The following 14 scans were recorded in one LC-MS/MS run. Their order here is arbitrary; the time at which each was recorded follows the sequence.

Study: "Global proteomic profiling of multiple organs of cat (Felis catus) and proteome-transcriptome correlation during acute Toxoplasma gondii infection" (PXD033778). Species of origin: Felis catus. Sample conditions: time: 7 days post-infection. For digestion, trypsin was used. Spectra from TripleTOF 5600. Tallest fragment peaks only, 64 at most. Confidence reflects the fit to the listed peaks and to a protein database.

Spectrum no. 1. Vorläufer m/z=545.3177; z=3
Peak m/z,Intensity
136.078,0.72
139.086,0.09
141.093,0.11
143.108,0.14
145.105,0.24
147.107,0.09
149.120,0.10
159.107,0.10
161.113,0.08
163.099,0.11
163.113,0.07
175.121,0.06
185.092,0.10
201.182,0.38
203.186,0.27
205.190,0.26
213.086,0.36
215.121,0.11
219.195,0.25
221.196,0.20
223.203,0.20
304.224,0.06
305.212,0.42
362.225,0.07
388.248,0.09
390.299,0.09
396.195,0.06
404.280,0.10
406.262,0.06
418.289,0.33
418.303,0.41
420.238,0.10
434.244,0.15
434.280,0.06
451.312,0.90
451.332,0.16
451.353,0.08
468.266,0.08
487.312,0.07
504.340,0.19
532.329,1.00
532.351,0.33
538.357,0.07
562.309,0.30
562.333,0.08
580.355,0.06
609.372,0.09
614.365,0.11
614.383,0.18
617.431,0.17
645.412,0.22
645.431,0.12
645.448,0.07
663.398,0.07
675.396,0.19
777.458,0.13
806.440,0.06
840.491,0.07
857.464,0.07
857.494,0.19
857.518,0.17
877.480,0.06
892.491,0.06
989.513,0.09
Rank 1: (itraq8)-LNLPDYYK(itraq8)
Assignment confidence: confident, 98%
Alternative assignments: none
Fragment ions: 451.312 y1, 614.383 y2, 777.458 y3, 989.513 y5, 418.303 b1, 532.329 b2, 645.431 b3, 857.494 b5, 840.491 b5-17, 390.299 a1, 504.340 a2, 617.431 a3, 136.078 imm(Y), 305.212 cleaved tag
Eluted at 34.1 min

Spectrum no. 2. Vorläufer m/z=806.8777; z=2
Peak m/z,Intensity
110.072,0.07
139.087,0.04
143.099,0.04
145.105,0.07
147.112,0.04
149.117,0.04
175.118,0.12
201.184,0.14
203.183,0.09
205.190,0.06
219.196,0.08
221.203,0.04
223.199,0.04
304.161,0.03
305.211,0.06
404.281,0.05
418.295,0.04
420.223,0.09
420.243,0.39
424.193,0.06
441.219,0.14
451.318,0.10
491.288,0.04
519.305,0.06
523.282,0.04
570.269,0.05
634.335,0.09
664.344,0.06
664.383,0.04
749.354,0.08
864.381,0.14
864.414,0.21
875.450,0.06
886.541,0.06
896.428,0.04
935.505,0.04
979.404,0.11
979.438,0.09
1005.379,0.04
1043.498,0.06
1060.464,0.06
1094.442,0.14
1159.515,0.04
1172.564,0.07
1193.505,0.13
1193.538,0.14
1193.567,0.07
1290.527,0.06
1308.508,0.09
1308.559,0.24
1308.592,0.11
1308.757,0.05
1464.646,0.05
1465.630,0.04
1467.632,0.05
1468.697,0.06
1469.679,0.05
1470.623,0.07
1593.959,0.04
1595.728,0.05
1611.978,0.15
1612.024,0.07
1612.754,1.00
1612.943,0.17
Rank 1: (itraq8)-DVDDFFEHER
Assignment confidence: confident, 99%
Alternative assignments: none
Fragment ions: 175.118 y1, 304.161 y2, 441.219 y3, 570.269 y4, 864.414 y6, 979.438 y7, 1094.442 y8, 1193.538 y9, 420.243 b1, 519.305 b2, 634.335 b3, 749.354 b4, 896.428 b5, 1043.498 b6, 1172.564 b7, 424.193 y3-17, 1612.754 parent, 110.072 imm(H), 305.211 cleaved tag
Eluted at 32.5 min

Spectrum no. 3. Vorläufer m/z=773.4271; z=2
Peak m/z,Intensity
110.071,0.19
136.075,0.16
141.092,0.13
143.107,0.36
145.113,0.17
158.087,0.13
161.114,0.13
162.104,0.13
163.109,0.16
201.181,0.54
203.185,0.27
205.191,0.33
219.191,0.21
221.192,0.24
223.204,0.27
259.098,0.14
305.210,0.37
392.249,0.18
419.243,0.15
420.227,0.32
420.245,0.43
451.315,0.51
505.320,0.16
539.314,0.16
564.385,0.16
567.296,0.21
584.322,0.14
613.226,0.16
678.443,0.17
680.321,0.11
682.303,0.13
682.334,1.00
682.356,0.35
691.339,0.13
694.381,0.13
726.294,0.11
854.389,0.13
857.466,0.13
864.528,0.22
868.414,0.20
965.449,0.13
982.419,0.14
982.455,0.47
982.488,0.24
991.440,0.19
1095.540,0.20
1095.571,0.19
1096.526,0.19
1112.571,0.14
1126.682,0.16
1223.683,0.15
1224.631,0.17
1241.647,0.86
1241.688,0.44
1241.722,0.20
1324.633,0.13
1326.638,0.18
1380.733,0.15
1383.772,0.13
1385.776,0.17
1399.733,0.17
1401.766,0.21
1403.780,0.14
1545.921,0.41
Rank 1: (itraq8)-DFDWNLK(itraq8)
Assignment confidence: fairly confident, 95%
Alternative assignments: none
Fragment ions: 451.315 y1, 678.443 y3, 864.528 y4, 420.245 b1, 682.334 b3, 868.414 b4, 982.455 b5, 1095.540 b6, 392.249 a1, 539.314 a2, 305.210 cleaved tag
Eluted at 35.9 min

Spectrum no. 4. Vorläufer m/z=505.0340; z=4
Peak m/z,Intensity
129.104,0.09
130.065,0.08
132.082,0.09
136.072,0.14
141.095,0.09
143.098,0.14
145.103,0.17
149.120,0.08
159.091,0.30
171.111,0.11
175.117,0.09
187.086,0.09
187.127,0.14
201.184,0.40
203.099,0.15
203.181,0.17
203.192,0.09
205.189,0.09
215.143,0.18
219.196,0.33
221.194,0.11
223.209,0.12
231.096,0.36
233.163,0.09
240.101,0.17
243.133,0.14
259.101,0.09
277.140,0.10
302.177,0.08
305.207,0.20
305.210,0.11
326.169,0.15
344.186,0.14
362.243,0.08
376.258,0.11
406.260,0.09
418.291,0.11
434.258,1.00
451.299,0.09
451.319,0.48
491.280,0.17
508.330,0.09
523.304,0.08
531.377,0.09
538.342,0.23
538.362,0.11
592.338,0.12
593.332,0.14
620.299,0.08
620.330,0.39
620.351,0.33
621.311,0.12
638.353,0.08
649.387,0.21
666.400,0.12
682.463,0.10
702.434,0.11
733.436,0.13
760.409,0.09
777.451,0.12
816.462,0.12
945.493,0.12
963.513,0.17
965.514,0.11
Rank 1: (itraq8)-EWLTELFQQSK(itraq8)
Assignment confidence: confident, 99%
Alternative assignments: none
Fragment ions: 451.319 y1, 538.342 y2, 666.400 y3, 592.338 y7^2, 434.258 b1, 620.330 b2, 963.513 b5, 649.387 y3-17, 777.451 y4-17, 816.462 b4-18, 945.493 b5-18, 406.260 a1, 159.091 imm(W)
Eluted at 48.5 min

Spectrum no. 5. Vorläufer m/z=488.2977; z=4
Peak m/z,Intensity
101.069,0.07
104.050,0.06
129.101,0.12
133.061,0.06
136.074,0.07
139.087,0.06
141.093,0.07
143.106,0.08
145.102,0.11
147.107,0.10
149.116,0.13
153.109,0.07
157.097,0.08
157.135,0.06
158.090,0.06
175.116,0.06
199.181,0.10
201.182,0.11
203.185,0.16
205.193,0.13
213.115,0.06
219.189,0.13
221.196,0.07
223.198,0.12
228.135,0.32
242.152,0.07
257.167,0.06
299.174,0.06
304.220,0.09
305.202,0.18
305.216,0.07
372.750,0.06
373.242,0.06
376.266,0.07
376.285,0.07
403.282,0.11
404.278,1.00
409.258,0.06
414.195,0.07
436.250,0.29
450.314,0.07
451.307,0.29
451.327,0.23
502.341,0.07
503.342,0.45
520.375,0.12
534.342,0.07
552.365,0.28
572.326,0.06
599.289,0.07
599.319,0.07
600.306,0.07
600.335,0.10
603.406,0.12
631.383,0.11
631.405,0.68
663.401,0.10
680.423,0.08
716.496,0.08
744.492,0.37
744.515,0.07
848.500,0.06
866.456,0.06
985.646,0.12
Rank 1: (itraq8)-VVQLLAGVADQTK(itraq8)
Assignment confidence: confident, 99%
Alternative assignments: none
Fragment ions: 552.365 y2, 680.423 y3, 404.278 b1, 503.342 b2, 631.405 b3, 744.492 b4, 985.646 b7, 663.401 y3-17, 376.285 a1, 603.406 a3, 716.496 a4, 228.135 internal AGV, 242.152 internal LAG, 414.195 internal VADQ, 101.069 imm(Q)
Eluted at 49.6 min

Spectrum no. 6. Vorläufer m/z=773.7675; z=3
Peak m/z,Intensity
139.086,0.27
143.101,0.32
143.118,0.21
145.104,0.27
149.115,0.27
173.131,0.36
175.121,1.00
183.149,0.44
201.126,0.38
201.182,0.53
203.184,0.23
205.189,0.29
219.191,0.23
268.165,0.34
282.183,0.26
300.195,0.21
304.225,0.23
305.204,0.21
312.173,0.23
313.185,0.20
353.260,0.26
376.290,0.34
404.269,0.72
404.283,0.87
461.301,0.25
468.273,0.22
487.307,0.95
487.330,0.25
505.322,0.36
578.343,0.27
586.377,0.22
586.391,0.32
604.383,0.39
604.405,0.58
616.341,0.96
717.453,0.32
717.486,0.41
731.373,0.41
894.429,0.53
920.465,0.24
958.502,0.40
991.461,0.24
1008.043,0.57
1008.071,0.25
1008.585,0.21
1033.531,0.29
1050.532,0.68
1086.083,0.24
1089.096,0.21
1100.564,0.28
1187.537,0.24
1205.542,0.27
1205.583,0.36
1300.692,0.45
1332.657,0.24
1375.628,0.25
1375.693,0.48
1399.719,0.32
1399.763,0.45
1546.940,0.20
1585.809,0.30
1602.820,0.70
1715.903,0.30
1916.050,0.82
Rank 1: (itraq8)-VTVIPIGIGDRYDEAQLR
Assignment confidence: confident, 99%
Alternative assignments: none
Fragment ions: 175.121 y1, 487.307 y4, 616.341 y5, 731.373 y6, 894.429 y7, 1050.532 y8, 1602.820 y14, 1715.903 y15, 1916.050 y17, 958.502 y17^2, 404.283 b1, 505.322 b2, 604.405 b3, 717.486 b4, 1205.542 y10-17, 1585.809 y14-17, 586.391 b3-18, 1008.043 b16-17^2, 376.290 a1, 268.165 internal PIG
Eluted at 39.2 min

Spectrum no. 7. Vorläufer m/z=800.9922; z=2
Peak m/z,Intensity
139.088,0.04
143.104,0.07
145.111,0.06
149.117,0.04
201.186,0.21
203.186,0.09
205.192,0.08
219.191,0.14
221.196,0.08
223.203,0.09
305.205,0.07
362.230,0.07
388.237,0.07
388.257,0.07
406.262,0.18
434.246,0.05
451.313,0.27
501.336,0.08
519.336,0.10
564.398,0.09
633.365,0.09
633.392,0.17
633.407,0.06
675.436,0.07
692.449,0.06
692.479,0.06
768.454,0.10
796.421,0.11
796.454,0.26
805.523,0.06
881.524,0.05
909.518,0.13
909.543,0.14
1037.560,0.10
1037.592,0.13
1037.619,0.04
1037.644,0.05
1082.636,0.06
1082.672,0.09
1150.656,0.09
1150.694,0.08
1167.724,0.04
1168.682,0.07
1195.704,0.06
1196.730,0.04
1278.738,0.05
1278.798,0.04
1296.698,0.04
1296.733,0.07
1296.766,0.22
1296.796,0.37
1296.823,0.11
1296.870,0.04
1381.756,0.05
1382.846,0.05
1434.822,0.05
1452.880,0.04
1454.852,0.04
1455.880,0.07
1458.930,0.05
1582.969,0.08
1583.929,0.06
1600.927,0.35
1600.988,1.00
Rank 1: (itraq8)-TINYIQLK(itraq8)
Assignment confidence: confident, 99%
Alternative assignments: none
Fragment ions: 451.313 y1, 564.398 y2, 692.449 y3, 1082.636 y6, 406.262 b1, 519.336 b2, 633.392 b3, 796.454 b4, 909.543 b5, 1037.592 b6, 1150.694 b7, 675.436 y3-17, 501.336 b2-18, 768.454 a4, 1600.988 parent
Eluted at 32.7 min

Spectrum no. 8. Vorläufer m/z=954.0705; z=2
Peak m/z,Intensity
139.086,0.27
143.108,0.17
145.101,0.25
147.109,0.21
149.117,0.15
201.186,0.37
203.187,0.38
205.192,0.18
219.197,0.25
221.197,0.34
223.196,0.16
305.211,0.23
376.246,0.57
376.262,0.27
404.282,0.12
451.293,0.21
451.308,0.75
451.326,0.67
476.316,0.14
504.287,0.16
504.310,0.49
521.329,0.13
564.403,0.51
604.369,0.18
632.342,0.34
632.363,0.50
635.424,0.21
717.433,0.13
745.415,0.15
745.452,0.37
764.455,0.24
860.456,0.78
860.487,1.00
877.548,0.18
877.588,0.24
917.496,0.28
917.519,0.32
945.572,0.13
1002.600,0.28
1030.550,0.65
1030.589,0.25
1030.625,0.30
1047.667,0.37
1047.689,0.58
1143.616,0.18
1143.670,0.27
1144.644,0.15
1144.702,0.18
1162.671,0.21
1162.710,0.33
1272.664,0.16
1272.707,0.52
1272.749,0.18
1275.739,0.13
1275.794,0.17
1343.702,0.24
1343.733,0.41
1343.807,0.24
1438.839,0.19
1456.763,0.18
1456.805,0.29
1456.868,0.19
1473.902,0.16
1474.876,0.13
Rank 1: (itraq8)-AQQLDGLLEALK(itraq8)
Assignment confidence: confident, 99%
Alternative assignments: none
Fragment ions: 451.326 y1, 564.403 y2, 1047.667 y7, 1162.710 y8, 1275.794 y9, 376.246 b1, 504.310 b2, 632.363 b3, 745.452 b4, 860.487 b5, 917.496 b6, 1030.589 b7, 1143.670 b8, 1272.707 b9, 1343.733 b10, 1456.805 b11, 1030.625 y7-17, 1144.702 y8-18, 1438.839 b11-18, 476.316 a2, 604.369 a3, 945.572 parent-17^2, 305.211 cleaved tag
Eluted at 49.6 min

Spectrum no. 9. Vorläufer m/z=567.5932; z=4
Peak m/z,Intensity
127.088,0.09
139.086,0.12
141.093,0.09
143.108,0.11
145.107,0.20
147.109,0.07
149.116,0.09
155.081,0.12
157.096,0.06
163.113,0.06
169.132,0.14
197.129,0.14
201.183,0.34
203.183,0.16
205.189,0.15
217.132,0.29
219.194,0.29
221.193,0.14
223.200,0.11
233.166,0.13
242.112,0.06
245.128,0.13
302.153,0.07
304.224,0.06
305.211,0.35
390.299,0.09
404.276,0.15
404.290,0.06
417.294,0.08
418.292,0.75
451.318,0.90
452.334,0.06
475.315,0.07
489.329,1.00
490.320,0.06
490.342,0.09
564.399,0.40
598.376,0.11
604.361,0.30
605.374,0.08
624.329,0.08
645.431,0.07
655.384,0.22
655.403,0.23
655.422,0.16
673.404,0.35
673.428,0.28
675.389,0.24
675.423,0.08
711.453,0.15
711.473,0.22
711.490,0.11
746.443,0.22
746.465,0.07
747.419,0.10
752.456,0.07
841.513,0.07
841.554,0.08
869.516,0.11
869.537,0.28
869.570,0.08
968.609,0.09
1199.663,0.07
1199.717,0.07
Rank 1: (itraq8)-IAPSPVVSSGPFLFIK(itraq8)
Assignment confidence: confident, 99%
Alternative assignments: none
Fragment ions: 451.318 y1, 564.399 y2, 711.473 y3, 418.292 b1, 489.329 b2, 673.428 b4, 869.537 b6, 968.609 b7, 1199.717 b10, 655.403 b4-18, 752.456 b5-18, 390.299 a1, 242.112 internal SGP, 305.211 cleaved tag
Eluted at 47.8 min

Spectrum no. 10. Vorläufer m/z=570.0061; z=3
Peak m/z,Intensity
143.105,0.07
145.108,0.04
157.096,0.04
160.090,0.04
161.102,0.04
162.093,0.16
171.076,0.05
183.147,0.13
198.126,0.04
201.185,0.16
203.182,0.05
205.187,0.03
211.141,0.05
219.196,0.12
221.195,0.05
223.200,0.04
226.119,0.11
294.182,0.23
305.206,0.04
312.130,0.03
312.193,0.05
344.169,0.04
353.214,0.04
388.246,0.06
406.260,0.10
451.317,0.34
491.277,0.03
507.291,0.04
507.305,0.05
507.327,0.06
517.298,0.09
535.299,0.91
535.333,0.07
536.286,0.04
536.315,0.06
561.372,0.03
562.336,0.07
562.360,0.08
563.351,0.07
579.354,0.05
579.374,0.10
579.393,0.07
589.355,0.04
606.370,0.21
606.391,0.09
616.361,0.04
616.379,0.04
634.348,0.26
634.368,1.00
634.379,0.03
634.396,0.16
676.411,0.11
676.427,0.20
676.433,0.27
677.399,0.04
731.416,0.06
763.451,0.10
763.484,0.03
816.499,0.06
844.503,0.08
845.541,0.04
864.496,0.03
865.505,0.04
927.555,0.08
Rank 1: (itraq8)-TEVPLTSPQK(itraq8)
Assignment confidence: confident, 99%
Alternative assignments: none
Fragment ions: 451.317 y1, 579.374 y2, 676.427 y3, 763.451 y4, 864.496 y5, 406.260 b1, 535.299 b2, 634.368 b3, 731.416 b4, 844.503 b5, 517.298 b2-18, 616.361 b3-18, 507.305 a2, 606.370 a3, 183.147 internal PL-28, 211.141 internal PL, 226.119 internal PQ
Eluted at 24.0 min

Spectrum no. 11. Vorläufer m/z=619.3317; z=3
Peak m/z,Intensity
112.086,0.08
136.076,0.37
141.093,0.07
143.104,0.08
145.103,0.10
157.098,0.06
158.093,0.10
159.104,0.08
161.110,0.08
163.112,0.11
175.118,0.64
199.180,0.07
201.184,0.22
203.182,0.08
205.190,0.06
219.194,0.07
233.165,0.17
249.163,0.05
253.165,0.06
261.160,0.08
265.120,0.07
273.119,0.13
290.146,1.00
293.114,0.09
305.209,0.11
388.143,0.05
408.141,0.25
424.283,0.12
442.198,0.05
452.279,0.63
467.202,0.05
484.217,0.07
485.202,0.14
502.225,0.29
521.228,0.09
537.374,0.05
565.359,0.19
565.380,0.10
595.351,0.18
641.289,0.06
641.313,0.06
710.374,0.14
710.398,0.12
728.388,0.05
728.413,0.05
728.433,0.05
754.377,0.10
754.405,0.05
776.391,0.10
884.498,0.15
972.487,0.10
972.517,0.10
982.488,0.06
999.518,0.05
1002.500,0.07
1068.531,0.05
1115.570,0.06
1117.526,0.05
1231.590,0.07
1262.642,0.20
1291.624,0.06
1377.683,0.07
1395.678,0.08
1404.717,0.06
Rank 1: (itraq8)-FIYEDLIRPDDR
Assignment confidence: confident, 99%
Alternative assignments: none
Fragment ions: 175.118 y1, 290.146 y2, 502.225 y4, 884.498 y7, 999.518 y8, 1291.624 y10, 1404.717 y11, 452.279 b1, 565.359 b2, 728.433 b3, 972.487 b5, 158.093 y1-17, 273.119 y2-17, 388.143 y3-17, 484.217 y4-18, 485.202 y4-17, 641.289 y5-17, 754.377 y6-17, 982.488 y8-17, 424.283 a1, 537.374 a2, 293.114 internal YE, 408.141 internal YED, 112.086 imm(R-17), 136.076 imm(Y), 305.209 cleaved tag
Eluted at 41.4 min

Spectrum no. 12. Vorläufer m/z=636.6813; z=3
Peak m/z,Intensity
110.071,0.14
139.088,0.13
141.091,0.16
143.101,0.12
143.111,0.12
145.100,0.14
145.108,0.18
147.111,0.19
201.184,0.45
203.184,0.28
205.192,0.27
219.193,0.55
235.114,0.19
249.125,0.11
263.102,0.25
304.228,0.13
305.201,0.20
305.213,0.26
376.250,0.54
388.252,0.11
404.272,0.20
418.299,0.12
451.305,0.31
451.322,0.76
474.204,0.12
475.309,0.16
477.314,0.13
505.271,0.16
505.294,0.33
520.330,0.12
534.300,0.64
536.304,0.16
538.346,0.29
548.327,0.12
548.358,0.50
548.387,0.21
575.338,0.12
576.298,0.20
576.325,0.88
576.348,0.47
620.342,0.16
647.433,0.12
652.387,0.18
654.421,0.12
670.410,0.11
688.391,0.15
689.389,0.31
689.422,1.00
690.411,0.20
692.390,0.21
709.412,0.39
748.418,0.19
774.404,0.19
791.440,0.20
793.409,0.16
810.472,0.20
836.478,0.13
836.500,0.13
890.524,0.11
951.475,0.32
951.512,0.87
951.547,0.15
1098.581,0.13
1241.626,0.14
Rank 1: (itraq8)-AEALFDFTGNSK(itraq8)
Assignment confidence: confident, 99%
Alternative assignments: none
Fragment ions: 451.322 y1, 538.346 y2, 652.387 y3, 709.412 y4, 810.472 y5, 376.250 b1, 505.294 b2, 576.325 b3, 689.422 b4, 836.478 b5, 951.512 b6, 1098.581 b7, 520.330 y2-18, 692.390 y4-17, 548.327 a3, 305.213 cleaved tag
Eluted at 42.5 min

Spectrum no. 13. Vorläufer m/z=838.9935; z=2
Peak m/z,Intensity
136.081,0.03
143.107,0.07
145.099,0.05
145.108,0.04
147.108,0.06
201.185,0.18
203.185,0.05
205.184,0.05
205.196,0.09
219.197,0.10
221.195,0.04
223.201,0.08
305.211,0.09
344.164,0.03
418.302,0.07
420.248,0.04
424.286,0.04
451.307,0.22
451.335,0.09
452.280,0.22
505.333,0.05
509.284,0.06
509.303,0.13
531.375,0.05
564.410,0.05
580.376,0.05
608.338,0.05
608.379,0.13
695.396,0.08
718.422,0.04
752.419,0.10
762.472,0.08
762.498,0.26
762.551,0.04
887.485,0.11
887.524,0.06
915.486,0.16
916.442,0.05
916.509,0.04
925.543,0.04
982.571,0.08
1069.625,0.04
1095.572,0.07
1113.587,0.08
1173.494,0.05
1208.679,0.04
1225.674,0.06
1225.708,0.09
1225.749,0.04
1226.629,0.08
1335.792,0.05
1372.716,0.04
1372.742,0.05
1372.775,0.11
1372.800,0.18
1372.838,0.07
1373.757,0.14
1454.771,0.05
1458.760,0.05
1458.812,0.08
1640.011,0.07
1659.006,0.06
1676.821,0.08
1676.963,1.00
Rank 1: (itraq8)-FGVSGYPTIK(itraq8)
Assignment confidence: confident, 99%
Alternative assignments: none
Fragment ions: 564.410 y2, 762.498 y4, 982.571 y6, 1069.625 y7, 1225.708 y9, 452.280 b1, 509.303 b2, 608.379 b3, 695.396 b4, 752.419 b5, 915.486 b6, 1113.587 b8, 1095.572 b8-18, 1208.679 b9-18, 424.286 a1, 580.376 a3, 305.211 cleaved tag
Eluted at 33.3 min

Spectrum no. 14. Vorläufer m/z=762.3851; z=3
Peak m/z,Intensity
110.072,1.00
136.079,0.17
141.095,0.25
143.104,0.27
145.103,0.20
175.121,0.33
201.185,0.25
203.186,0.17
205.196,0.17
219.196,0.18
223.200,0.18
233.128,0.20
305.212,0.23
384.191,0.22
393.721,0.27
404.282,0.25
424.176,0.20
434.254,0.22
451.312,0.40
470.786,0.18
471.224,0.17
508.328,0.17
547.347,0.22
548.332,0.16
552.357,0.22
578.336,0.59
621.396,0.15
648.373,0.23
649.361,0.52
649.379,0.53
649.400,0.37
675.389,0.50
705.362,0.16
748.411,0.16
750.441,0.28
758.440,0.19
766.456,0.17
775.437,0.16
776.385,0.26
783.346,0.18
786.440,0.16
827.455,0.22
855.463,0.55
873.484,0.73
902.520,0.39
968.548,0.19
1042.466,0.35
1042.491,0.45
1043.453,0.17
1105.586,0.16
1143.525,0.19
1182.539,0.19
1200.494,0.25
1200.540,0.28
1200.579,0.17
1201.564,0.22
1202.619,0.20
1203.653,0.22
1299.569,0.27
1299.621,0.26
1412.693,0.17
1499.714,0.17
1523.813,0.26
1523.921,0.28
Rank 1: (itraq8)-TTAAHSLVGTPYYMSPER
Assignment confidence: confident, 99%
Alternative assignments: none
Fragment ions: 175.121 y1, 1042.466 y8, 1143.525 y9, 1200.540 y10, 1299.621 y11, 1412.693 y12, 1499.714 y13, 578.336 b3, 649.379 b4, 786.440 b5, 393.721 b5^2, 873.484 b6, 384.191 y3-17, 471.224 y4-17, 1182.539 y10-18, 855.463 b6-18, 968.548 b7-18, 110.072 imm(H), 305.212 cleaved tag
Eluted at 30.8 min